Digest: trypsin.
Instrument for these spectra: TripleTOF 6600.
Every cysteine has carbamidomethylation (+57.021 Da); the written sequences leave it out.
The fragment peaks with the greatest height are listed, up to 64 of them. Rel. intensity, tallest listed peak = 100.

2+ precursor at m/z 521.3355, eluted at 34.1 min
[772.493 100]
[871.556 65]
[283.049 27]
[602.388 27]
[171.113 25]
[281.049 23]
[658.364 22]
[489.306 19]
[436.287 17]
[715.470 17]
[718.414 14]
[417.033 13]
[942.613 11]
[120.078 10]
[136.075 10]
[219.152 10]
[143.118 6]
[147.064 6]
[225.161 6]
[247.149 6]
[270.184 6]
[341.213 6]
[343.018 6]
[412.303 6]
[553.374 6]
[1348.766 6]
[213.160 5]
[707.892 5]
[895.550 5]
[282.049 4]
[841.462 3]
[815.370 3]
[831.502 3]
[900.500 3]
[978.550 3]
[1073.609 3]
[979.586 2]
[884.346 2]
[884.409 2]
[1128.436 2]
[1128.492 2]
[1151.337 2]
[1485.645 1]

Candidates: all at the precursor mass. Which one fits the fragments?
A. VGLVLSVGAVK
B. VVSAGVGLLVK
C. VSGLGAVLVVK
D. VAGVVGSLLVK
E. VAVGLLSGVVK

Choice E, VAVGLLSGVVK. Compare the matched b and y ions: 4 for A, 2 for B, 2 for C, 6 for D and 11 for E.

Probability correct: 99%
Labelled peaks: y5 = 489.306; y6 = 602.388; y7 = 715.470; y8 = 772.493; y9 = 871.556; y9²⁺ = 436.287; y10 = 942.613; b2 = 171.113; b3 = 270.184; b6 = 553.374; b10 = 895.550; a2 = 143.118